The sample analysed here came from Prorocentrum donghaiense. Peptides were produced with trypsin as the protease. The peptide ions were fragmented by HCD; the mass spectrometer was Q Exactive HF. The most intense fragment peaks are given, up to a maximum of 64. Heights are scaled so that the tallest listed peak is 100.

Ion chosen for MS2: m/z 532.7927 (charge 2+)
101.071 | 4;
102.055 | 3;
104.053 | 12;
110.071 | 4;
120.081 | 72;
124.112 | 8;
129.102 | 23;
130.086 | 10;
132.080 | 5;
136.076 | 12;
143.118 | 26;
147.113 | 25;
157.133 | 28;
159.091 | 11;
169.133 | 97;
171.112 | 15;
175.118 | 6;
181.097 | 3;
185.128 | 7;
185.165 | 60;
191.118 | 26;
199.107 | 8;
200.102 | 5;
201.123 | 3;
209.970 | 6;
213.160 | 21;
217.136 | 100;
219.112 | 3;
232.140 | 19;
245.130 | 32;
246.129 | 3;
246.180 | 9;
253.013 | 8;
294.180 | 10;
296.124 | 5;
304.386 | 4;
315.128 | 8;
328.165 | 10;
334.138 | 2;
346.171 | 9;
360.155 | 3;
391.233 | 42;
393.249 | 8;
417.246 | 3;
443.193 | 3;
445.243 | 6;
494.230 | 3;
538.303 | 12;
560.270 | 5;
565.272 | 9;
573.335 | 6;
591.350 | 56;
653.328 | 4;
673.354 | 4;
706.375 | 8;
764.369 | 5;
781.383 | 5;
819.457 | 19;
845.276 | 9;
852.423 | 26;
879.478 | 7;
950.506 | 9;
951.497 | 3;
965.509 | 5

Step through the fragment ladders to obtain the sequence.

Precursor m/z 532.7927 at 2+ works out to 1063.571 Da neutral mass.

Start at 19.018 (water plus a proton) and follow the y series from the C-terminus:
y1 147.113: +128.095 = K
y2 294.180: +147.067 = F
y3 391.233: +97.053 = P
y4 538.303: +147.070 = F
y5 653.328: +115.025 = D
y6 781.383: +128.055 = Q
y7 852.423: +71.040 = A
y8 965.509: +113.086 = L/I
Delta mass, final y ion to intact peptide (MH+): 99.07 = V

The peptide that matches is VLAQDFPFK, with a calculated mass of 1063.570 Da. The mass differences alone cannot distinguish L from I.

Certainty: almost certain
Fragment matches: immonium F = 120.081; a2+ = 185.165; y3+ = 391.233; y7+ = 852.423; y1+ = 147.113; y1-H2O+ = 129.102; b2+ = 213.160; y4+ = 538.303; y1-NH3+ = 130.086; y2+ = 294.180; internal AQD = 315.128; y8+ = 965.509; y6+ = 781.383; immonium Q = 101.071; y5+ = 653.328; internal DFP = 360.155